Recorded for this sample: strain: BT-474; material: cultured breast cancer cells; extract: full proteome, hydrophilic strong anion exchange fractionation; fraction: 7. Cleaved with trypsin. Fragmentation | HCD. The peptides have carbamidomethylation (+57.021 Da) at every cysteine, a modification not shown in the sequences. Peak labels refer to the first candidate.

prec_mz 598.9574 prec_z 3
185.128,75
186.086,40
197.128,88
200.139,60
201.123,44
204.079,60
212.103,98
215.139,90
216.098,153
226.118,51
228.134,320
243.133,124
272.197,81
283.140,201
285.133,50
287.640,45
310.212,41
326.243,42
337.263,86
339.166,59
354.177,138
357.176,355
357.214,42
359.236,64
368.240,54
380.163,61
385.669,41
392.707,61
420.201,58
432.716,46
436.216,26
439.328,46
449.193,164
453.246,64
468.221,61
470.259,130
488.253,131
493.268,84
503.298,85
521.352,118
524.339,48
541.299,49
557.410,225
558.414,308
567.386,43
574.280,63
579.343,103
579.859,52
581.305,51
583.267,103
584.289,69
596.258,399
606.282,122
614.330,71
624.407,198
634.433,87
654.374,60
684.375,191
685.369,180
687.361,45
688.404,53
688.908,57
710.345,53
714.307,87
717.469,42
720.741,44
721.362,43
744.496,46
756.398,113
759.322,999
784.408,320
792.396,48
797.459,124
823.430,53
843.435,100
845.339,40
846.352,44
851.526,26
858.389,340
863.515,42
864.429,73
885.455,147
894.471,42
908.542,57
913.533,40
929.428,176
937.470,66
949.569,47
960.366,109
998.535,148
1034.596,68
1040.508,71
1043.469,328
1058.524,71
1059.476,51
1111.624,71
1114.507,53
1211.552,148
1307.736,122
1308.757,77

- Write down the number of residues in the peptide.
  15 residues in total.

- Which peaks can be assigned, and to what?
  449.19 = y3 +CNR; 596.26 = y4 +F; 759.32 = y5 +Y; 380.16 = y5^2; 858.39 = y6 +V; 929.43 = y7 +A; 1043.47 = y8 +N; 1114.51 = y9 +A; 1211.55 = y10 +P; 606.28 = y10^2; 228.13 = b2 +[Carbamyl]-AI; 357.18 = b3 +E; 470.26 = b4 +L; 937.47 = b9; 339.17 = b3-18; 200.14 = a2; 283.14 = NPA internal; 354.18 = PANA internal; 453.25 = PANAV internal

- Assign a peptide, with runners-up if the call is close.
    [Carbamyl]-AIELNPANAVYFCNR	0.99